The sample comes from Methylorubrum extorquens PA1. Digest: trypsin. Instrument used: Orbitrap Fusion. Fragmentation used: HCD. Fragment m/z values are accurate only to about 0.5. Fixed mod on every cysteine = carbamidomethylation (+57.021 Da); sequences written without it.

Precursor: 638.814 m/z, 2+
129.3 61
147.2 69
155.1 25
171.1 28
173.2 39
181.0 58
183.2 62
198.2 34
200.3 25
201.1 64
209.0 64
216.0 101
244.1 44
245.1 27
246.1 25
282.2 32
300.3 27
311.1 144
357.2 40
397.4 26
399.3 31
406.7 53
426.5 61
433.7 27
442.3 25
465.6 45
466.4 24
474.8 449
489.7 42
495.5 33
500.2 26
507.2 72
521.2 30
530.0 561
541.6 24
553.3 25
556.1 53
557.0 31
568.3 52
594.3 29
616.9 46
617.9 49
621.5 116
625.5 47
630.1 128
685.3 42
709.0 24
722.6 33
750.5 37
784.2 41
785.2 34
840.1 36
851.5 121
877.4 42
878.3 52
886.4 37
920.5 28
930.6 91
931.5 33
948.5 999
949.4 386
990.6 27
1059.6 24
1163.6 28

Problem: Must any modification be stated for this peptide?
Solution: No, nothing to report.

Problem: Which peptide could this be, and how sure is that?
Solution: ISQPTENCTVK
Assignment confidence: 99%

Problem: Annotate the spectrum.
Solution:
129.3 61 y1-H2O
147.2 69 y1
155.1 25 ?
171.1 28 ?
173.2 39 a2
181.0 58 ?
183.2 62 b2-H2O
198.2 34 ?
200.3 25 ?
201.1 64 b2
209.0 64 ?
216.0 101 ?
244.1 44 ?
245.1 27 ?
246.1 25 ?
282.2 32 ?
300.3 27 ?
311.1 144 b3-H2O or y5^2
357.2 40 ?
397.4 26 ?
399.3 31 ?
406.7 53 ?
426.5 61 ?
433.7 27 ?
442.3 25 ?
465.6 45 ?
466.4 24 ?
474.8 449 y8^2
489.7 42 ?
495.5 33 ?
500.2 26 ?
507.2 72 y4
521.2 30 ?
530.0 561 y9-H2O^2
541.6 24 ?
553.3 25 ?
556.1 53 ?
557.0 31 ?
568.3 52 ?
594.3 29 ?
616.9 46 ?
617.9 49 ?
621.5 116 y5
625.5 47 ?
630.1 128 parent-H2O^2
685.3 42 ?
709.0 24 ?
722.6 33 ?
750.5 37 y6
784.2 41 ?
785.2 34 ?
840.1 36 ?
851.5 121 y7
877.4 42 ?
878.3 52 ?
886.4 37 ?
920.5 28 ?
930.6 91 b8
931.5 33 ?
948.5 999 y8
949.4 386 y8 iso1
990.6 27 ?
1059.6 24 y9-NH3
1163.6 28 y10